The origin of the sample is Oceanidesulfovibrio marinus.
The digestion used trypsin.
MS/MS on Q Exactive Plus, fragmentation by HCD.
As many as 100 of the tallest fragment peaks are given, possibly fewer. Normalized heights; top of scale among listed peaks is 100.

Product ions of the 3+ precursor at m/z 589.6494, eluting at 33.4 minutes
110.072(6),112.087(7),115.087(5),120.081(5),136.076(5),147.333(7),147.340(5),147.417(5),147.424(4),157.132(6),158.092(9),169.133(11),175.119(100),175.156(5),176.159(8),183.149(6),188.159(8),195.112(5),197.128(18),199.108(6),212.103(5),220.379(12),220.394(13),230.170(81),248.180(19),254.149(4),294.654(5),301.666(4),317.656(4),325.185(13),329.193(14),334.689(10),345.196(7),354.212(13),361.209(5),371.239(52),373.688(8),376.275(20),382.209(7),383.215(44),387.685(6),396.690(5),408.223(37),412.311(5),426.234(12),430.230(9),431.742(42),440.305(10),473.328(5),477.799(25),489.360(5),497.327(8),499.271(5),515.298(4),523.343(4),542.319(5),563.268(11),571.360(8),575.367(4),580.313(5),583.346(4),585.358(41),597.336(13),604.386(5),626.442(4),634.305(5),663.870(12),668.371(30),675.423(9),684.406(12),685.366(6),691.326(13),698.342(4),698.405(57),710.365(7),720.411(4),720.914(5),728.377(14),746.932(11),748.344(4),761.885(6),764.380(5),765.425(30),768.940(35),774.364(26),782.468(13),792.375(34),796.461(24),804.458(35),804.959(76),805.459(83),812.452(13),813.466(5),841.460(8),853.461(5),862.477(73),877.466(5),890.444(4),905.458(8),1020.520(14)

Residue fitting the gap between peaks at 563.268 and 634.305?
That is a gap of 71.037, so it matches alanine (A) (residue mass 71.037).

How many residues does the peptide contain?
The peptide has 15 residues.

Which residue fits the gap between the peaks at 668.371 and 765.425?
Peak-to-peak difference 97.054; matches proline (P), residue mass 97.053.

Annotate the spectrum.
175.12: y1; 329.19: y3; 668.37: y6; 334.69: y6^2+; 765.43: y7; 383.22: y7^2+; 862.48: y8; 431.74: y8^2+; 563.27: b3; 634.31: b4; 691.33: b5; 792.38: b6; 905.46: b7; 158.09: y1-17; 430.23: b2-18; 499.27: b3-64; 728.38: b6-64; 774.36: b6-18; 841.46: b7-64; 764.38: a6; 877.47: a7; 112.09: R-17 immonium; 230.17: cleaved tag

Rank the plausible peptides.
  (tmt)-M(ox)ADAGTLPPPLEGPR | 99%

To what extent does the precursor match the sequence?
Referenced to the computed m/z of 589.6485, the error is +1.6 ppm.

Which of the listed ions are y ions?
y1, y3, y6, y7 and y8.

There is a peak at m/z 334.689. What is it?
The ion observed at m/z 334.689 is y6^2+. It represents the last 6 residues (PLEGPR), charge 2+.